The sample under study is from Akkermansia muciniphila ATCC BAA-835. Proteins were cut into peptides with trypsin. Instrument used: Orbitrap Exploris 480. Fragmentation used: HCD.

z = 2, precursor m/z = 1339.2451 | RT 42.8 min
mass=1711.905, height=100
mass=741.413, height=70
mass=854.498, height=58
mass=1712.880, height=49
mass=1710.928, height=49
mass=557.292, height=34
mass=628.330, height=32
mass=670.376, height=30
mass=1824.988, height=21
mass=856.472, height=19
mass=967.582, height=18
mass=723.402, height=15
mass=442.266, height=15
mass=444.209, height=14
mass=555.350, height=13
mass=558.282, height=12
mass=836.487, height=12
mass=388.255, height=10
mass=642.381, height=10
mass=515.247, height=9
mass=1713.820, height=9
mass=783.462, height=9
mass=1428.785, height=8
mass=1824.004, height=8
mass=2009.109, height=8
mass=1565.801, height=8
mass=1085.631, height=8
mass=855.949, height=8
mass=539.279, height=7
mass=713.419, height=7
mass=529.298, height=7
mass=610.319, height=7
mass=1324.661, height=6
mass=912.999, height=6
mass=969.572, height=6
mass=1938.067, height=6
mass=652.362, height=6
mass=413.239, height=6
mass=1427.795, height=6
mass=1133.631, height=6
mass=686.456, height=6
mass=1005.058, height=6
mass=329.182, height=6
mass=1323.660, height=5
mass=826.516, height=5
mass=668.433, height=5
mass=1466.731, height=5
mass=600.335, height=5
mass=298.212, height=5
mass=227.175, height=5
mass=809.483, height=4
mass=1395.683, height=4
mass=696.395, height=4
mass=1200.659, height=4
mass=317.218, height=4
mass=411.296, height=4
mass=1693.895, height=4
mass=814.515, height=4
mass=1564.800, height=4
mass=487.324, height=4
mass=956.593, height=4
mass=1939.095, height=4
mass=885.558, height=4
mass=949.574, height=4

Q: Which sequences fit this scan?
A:
* ILADSGIAIIPADNLDEAAQKAVAAVK	0.99

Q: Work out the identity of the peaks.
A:
317.22  y3
388.26  y4
487.32  y5
686.46  y7
814.52  y8
885.56  y9
956.59  y10
1085.63  y11
1200.66  y12
1427.80  y14
855.95  y17^2
227.18  b2
298.21  b3
413.24  b4
557.29  b6
670.38  b7
741.41  b8
854.50  b9
967.58  b10
539.28  b6-18
652.36  b7-18
723.40  b8-18
836.49  b9-18
949.57  b10-18
529.30  a6
642.38  a7
713.42  a8
329.18  int(SGIA)
411.30  int(IAII)

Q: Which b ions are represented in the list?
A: b2, b3, b4, b6, b7, b8, b9 and b10.

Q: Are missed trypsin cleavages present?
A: Missed after K21; count 1.